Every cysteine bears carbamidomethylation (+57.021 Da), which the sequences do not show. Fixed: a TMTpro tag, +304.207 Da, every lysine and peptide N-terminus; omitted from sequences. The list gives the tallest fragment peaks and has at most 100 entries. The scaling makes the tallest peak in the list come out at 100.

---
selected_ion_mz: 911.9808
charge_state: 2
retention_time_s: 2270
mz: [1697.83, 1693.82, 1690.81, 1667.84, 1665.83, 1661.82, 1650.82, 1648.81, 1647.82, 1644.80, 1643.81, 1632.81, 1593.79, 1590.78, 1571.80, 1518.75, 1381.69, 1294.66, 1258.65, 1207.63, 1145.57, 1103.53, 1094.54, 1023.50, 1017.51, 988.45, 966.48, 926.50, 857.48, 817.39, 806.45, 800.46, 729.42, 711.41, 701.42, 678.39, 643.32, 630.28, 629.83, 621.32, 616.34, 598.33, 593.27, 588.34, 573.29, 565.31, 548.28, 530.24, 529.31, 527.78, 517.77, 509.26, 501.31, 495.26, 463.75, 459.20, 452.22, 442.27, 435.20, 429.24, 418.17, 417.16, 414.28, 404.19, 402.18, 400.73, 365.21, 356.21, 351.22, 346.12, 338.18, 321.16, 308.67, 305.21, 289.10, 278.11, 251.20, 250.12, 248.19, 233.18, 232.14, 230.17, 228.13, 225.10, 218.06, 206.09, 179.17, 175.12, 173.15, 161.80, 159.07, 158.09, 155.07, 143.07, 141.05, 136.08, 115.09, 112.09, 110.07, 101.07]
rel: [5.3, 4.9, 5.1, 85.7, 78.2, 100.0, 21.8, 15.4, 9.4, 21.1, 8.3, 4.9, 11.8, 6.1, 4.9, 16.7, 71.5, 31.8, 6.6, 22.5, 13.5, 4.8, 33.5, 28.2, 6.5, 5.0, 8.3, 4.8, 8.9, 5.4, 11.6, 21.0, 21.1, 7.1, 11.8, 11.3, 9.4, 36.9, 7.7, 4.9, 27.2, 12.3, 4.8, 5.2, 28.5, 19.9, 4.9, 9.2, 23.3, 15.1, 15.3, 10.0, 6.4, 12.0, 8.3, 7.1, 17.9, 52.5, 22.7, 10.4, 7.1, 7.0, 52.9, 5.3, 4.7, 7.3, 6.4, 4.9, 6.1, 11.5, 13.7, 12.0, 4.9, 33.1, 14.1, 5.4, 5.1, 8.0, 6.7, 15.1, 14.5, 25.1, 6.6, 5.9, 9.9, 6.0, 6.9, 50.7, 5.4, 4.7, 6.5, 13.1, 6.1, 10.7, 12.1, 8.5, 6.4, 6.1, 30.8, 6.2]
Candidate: HSSLAGCQIINYR, confident, 99%
Chemical formula: C72[13C]7H128N22[15N]2O23S
Calculated monoisotopic mass: 1821.9480 Da
Error: -0.5 ppm
Intensity explained: 55%
Bonds covered: 12 of 12
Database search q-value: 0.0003
Source protein: Clathrin heavy chain 1 (CLTC, Q00610)
Taxon: Homo sapiens
Neutral mass: 1821.947 Da
Residues whose order the peaks leave open: none
Peak annotations:
  101.07 Imm-Q
  110.07 Imm-H
  112.09 Imm-R-NH3
  136.08 Imm-Y
  158.09 y1-NH3
  175.12 y1
  218.06 int(GC)
  228.13 int(IN)
  250.12 int(NY-CO)
  278.11 int(NY)
  289.10 int(CQ)
  305.21 intact tag
  321.16 y2-NH3
  338.18 y2
  346.12 int(GCQ)
  402.18 int(CQI)
  414.28 a1
  417.16 int(AGCQ)
  429.24 b6++
  435.20 y3-NH3
  442.27 b1
  452.22 y3
  459.20 int(GCQI)
  501.31 a2
  509.26 b7++
  529.31 b2
  548.28 y4-NH3
  565.31 y4
  573.29 b8++
  588.34 a3
  598.33 b3-H2O
  616.34 b3
  621.32 b9-NH3++
  629.83 b9++
  678.39 y5
  701.42 a4
  711.41 b4-H2O
  729.42 b4
  800.46 b5
  806.45 y6
  857.48 b6
  966.48 y7
  1017.51 b7
  1023.50 y8
  1094.54 y9
  1145.57 b8
  1207.63 y10
  1258.65 b9
  1294.66 y11
  1381.69 y12

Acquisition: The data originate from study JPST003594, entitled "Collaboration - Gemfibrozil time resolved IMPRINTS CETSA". Sample: Homo sapiens. Conditions of this sample: strain: PC3; fraction: 12. Enzyme: trypsin. The instrument in this experiment was Q Exactive; ions were fragmented by HCD.